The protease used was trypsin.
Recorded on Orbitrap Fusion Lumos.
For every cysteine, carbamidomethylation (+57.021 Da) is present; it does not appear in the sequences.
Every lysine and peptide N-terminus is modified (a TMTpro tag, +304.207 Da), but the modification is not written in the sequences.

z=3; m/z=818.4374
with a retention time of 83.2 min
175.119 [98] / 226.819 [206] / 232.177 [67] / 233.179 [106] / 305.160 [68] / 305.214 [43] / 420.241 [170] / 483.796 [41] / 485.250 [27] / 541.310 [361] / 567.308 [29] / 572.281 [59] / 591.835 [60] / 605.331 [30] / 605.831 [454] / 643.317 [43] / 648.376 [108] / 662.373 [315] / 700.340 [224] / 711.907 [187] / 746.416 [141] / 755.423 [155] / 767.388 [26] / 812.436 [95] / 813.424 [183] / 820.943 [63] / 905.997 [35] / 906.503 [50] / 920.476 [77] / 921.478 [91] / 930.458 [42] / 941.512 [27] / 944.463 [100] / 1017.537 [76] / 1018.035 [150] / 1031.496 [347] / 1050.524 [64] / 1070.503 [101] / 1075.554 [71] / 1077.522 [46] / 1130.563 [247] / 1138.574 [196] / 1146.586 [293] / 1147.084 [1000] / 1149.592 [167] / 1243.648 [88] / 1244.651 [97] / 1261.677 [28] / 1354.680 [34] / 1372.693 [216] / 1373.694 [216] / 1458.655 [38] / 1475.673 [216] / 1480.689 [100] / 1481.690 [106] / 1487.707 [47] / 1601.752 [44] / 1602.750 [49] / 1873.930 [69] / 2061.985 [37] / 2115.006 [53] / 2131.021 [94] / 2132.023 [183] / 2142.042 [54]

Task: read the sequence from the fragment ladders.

At charge 3+, a precursor m/z of 818.4374 gives a neutral mass of 2452.290 Da.

We read the y series from the C-terminus, starting from water plus a proton (19.018):
y1 175.119: +156.101 = R
y3 485.250: +310.131 = a gap that fits F + Y (order open)
y4 572.281: +87.031 = S
y5 643.317: +71.036 = A
y6 700.340: +57.023 = G
y7 813.424: +113.084 = L/I
y8 944.463: +131.039 = M
y9 1031.496: +87.033 = S
y10 1130.563: +99.067 = V
y11 1243.648: +113.085 = L/I
y12 1372.693: +129.045 = E
y13 1487.707: +115.014 = D
y14 1601.752: +114.045 = N
Gap between the last y ion and the whole peptide (MH+): 851.55 = a gap that fits D + K(+304.21), after taking off the terminal +304.21 (order open)

Sequence with mass gaps: (851.55 Da)NDELVSMLGAS(310.131 Da)R. Mass does not tell L from I, so L stands for either.

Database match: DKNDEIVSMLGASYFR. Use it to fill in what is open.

[+304.2071]-DK[+304.2071] accounts for the 851.55 gap (calc. 851.536).
YF accounts for the 310.131 gap (calc. 310.132).
The whole peptide comes to 2452.292 Da, against 2452.290 measured.

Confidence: secure
Fragment matches:
mz,ion
175.119,y1
485.250,y3
572.281,y4
643.317,y5
700.340,y6
813.424,y7
944.463,y8
1031.496,y9
1130.563,y10
1243.648,y11
1372.693,y12
1487.707,y13
1601.752,y14
1017.537,y15(2+)
420.241,b1
483.796,b3(2+)
541.310,b4(2+)
605.831,b5(2+)
662.373,b6(2+)
711.907,b7(2+)
755.423,b8(2+)
820.943,b9(2+)
905.997,b11(2+)
941.512,b12(2+)
305.160,y2-17
1354.680,y12-18
746.416,b8-18(2+)
812.436,precursor-18(3+)
305.214,tag ion
906.503,b11(2+) isotope
1018.035,y15(2+) isotope
1244.651,y11 isotope
1373.694,y12 isotope
1602.750,y14 isotope
Looks chimeric with: FDAEYFWAGAR/2 at m/z 818.91, with b2 567.308, b4 767.388, b5 930.458, y9 1070.503, b6 1077.522